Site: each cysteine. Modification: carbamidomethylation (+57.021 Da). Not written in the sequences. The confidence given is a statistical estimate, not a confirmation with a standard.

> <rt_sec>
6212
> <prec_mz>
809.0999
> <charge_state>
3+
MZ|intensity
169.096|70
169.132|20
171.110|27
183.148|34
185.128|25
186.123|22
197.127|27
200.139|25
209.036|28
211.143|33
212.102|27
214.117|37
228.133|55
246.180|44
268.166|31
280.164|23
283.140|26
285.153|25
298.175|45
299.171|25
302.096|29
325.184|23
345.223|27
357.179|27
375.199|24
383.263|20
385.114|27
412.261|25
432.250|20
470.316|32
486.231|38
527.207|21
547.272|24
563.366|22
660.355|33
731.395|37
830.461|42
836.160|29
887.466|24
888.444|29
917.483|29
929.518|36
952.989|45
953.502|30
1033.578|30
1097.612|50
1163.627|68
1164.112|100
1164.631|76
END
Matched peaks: y2+ +VK 246.180 | y4+ +AD 432.250 | y5+ +D 547.272 | y6+ +L 660.355 | y7+ +A 731.395 | y8+ +V 830.461 | y9+ +V 929.518 | y11+ +PA 1097.612 | b9+ 888.444 | b5-H2O+ 486.231 | int GGV 214.117 | int GVA 228.133 | int PAV 268.166 | int NPA 283.140 | int ALGG 299.171 | int DAD 302.096 | int AFGV 375.199 | int VVAL 383.263
Possible sequences:
#1 EAFGVALEALGGVNPAVVALDADVK - probable, 90%
Elemental formula: C109H177N27O35
Calculated mass: 2424.2900 Da
Mass error: -5.0 ppm
Matched intensity: 36%
Bonds covered: 9 of 24
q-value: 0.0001
Protein: Transketolase (Tktl, A0A0K2GG43)
Protein positions: 321-345
Taxon: Nitrospira moscoviensis
Observed mass: 2424.278 Da
Residues the ladder does not order: E1-A9, L10-N14, P15-A16, A22-D23, V24-K25

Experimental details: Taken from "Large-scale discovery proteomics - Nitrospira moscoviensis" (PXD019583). The biological source of the sample is Nitrospira moscoviensis. Experimental condition: run type: fraction series; strain: M-1; genome: NZ_CP011801.1; material: cells; medium: NOB mineral salts medium with nitrite; setting: membrane bioreactor, steady state; extract: soluble protein fraction, high pH reversed-phase fractionated; fraction: high pH fraction 7. The enzyme used for digestion was trypsin. These spectra were measured on Q Exactive.